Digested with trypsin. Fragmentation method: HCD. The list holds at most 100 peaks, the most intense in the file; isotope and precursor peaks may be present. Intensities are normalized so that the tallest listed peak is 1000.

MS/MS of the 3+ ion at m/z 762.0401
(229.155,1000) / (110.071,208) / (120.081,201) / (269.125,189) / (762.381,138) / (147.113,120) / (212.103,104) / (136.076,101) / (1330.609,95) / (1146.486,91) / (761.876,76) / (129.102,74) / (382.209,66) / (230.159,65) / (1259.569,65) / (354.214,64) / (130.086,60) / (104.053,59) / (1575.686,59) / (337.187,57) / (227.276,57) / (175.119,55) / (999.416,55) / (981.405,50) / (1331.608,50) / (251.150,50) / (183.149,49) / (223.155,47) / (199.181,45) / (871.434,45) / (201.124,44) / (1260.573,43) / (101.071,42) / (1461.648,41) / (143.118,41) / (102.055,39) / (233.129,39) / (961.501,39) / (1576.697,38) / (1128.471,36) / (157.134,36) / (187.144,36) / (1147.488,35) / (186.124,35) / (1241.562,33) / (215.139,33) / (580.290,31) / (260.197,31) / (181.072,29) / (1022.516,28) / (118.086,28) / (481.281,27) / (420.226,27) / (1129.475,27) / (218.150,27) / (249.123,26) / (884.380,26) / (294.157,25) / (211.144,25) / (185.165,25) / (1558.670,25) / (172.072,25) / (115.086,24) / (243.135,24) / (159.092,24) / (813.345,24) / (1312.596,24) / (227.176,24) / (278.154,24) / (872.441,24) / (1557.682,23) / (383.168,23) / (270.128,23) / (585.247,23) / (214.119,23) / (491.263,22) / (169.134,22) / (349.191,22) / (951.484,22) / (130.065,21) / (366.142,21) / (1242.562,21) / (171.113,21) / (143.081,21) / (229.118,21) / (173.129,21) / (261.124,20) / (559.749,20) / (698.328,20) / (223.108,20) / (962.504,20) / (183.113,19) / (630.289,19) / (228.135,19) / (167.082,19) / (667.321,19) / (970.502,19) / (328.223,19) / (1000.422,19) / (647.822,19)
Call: EFGINHDADFLAMNPNGLVPL [near certain]
PTMs: none
Molecular formula: C103H154N26O31S
Bond coverage: 9 of 20
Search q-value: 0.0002
Observed mass: 2283.098 Da
Annotated peaks: a(1) 102.055 | immonium M 104.053 | immonium H 110.071 | immonium F 120.081 | internal-GI-28 143.118 | internal-GI 171.113 | internal-NG 172.072 | y(2)-18 211.144 | internal-NP 212.103 | internal-IN 228.135 | y(2) 229.155 | y(2) iso1 230.159 | a(2) 249.123 | internal-PNG 269.125 | internal-PNG iso1 270.128 | y(3) 328.223 | internal-PNGL 382.209 | internal-NPNG 383.168 | b(11)^2+ 630.289 | b(6) 698.328 | b(9)-18 981.405 | b(9) 999.416 | b(9) iso1 1000.422 | b(10)-18 1128.471 | b(10)-18 iso1 1129.475 | b(10) 1146.486 | b(10) iso1 1147.488 | b(11)-18 1241.562 | b(11)-18 iso1 1242.562 | b(11) 1259.569 | b(11) iso1 1260.573 | b(12)-18 1312.596 | b(12) 1330.609 | b(12) iso1 1331.608 | b(13) 1461.648 | b(14)-18 1557.682 | b(14)-17 1558.670 | b(14) 1575.686 | b(14) iso1 1576.697